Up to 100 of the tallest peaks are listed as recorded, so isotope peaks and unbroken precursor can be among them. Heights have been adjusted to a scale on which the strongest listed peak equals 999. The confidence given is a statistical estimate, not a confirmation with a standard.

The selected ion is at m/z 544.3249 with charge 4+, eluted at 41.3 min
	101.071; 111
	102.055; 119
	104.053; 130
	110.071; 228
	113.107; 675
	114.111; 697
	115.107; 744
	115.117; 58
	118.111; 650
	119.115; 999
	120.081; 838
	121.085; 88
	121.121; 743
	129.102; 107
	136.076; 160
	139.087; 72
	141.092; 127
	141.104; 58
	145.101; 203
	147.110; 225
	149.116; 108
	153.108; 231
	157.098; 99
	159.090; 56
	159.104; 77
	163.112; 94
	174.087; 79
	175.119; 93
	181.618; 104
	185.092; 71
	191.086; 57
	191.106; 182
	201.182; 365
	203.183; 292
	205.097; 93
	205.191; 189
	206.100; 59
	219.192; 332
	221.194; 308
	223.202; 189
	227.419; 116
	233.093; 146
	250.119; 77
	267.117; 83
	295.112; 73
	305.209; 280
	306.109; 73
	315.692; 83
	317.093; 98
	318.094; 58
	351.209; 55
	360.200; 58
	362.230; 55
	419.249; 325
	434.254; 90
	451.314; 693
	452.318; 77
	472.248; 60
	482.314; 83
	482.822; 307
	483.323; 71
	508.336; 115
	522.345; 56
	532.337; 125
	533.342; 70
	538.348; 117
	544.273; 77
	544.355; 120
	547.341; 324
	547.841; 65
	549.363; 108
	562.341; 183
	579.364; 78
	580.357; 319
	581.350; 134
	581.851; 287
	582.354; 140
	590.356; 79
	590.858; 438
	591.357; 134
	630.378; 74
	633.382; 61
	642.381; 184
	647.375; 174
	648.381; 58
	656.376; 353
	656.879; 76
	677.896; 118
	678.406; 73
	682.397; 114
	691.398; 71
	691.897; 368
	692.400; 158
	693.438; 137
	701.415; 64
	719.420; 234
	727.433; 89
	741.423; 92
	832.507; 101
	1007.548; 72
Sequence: [iTRAQ8plex]-NLK[iTRAQ8plex]ESMAVLEK[iTRAQ8plex], firm, 99%
PTMs: an iTRAQ 8-plex tag on the N-terminus, an iTRAQ 8-plex tag on K3 and an iTRAQ 8-plex tag on K11
Formula: C75[13C]21H168N23[15N]3O27S
Monoisotopic mass: 2173.2909 Da
Mass error: -9.4 ppm
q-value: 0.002
Protein match: Calcium binding protein 39 (CAB39, A0A452FY20)
Organism: Capra hircus
Measured neutral mass: 2173.270 Da
Residues whose order the peaks leave open: none
Peaks accounted for: 102.055: E immonium, 104.053: M immonium, 113.107: tag reporter, 114.111: tag reporter, 115.107: tag reporter, 115.117: tag reporter, 118.111: tag reporter, 119.115: tag reporter, 121.121: tag reporter, 305.209: cleaved tag, 419.249: b1, 451.314: y1, 452.318: y1 iso1, 482.822: b3^2, 483.323: b3^2 iso1, 532.337: b2, 533.342: b2 iso1, 547.341: b4^2, 547.841: b4^2 iso1, 562.341: y2-H2O, 580.357: y2, 581.851: b5-H2O^2, 582.354: b5-H2O^2 iso1, 590.858: b5^2, 591.357: b5^2 iso1, 647.375: b6-H2O^2, 656.376: b6^2, 656.879: b6^2 iso1, 691.897: b7^2, 692.400: b7^2 iso1, 693.438: y3, 741.423: b8^2

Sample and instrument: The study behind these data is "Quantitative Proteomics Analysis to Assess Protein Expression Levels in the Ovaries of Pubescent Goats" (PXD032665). The sample derives from Capra hircus. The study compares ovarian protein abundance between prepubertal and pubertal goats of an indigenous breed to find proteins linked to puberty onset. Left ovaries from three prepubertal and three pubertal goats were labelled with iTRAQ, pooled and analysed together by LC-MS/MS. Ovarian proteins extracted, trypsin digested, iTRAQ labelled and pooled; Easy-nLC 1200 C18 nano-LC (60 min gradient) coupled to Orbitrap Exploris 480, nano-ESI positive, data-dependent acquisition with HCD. Sample details: strain: Anhui white goat; material: ovary; itraq mix: prepubertal and pubertal ovaries. Proteins were digested with trypsin.